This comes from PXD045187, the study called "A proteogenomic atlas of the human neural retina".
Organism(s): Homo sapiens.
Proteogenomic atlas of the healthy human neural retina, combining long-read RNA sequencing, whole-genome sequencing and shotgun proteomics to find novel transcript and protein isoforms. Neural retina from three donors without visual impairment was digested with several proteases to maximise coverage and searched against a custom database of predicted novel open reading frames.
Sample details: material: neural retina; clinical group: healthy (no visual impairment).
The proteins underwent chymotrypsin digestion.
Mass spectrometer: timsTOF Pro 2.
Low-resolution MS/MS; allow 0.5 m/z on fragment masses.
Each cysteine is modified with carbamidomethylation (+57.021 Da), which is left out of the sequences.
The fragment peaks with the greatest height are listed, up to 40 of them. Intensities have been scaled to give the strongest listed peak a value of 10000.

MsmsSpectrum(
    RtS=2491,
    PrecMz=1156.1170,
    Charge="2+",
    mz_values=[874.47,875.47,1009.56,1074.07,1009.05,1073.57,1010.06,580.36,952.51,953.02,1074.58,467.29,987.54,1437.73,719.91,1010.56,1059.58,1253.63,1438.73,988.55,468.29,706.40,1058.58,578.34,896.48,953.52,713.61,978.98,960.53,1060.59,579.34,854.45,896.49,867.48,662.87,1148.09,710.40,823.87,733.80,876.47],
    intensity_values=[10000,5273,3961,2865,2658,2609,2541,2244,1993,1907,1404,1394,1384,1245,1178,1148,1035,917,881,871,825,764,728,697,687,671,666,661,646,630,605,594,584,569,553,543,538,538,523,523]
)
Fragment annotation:
578.34,y5
662.87,b14++
706.40,y6
854.45,b9
867.48,b18++
874.47,y8
875.47,y8 13C
952.51,b20++
987.54,y9
988.55,y9 13C
1009.56,b21++
1058.58,y10
1074.07,b22++
1253.63,b13
1437.73,b15
1438.73,b15 13C
Best match: RGPGLGSTQGQTIALPAQGLIEF (90%)
Chemical formula: C102H167N29O32
Precursor error: -5.9 ppm
Matched intensity: 55%
Backbone bonds with an ion: 9 of 22
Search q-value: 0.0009
Source protein: Transcriptional activator protein Pur-alpha (PURA, Q00577)
Position in protein: 176-198
Measured neutral mass: 2310.219 Da
Specificity: one end was not made by the enzyme